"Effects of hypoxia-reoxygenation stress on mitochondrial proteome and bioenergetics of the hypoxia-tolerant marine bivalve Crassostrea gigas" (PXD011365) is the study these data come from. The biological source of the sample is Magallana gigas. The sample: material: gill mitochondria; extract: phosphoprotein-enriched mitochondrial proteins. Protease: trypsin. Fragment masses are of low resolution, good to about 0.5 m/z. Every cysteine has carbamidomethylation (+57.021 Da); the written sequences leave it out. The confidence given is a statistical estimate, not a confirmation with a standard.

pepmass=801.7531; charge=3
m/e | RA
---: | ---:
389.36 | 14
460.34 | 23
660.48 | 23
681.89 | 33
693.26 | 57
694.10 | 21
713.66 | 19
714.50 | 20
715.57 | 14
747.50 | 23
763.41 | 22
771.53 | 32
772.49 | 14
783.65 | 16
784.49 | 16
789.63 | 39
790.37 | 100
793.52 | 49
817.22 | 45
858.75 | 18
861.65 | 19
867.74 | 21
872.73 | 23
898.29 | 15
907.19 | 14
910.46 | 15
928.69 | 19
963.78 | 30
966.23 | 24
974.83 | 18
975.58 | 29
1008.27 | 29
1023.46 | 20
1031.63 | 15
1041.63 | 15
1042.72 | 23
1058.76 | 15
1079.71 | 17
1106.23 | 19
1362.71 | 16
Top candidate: VEILTNTPIDSMDLNSSLATLR [90%]
Mods: none
Chemical formula: C102H175N27O37S
Precursor error: +0.5 ppm
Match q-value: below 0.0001
Observed mass: 2402.237 Da
Stretches of unproven order: V1-I3, L4-N6, P8-L14, S17-L18, L21-R22
Ions assigned:
- y3 +TLR, 389.36
- y4 +A, 460.34
- y6 +SL, 660.48
- y7 +S, 747.50
- y8 +N, 861.65
- y15^2, 817.22
- y16^2 +T, 867.74
- y19^2 +LTN, 1031.63
- b7, 771.53
- b16^2, 872.73
- b19^2 +SLA, 1008.27
- b20^2 +T, 1058.76
- y18-18^2, 966.23
- b17-18^2, 907.19
- b18-18^2, 963.78
- b21-18^2, 1106.23
- b7+i, 772.49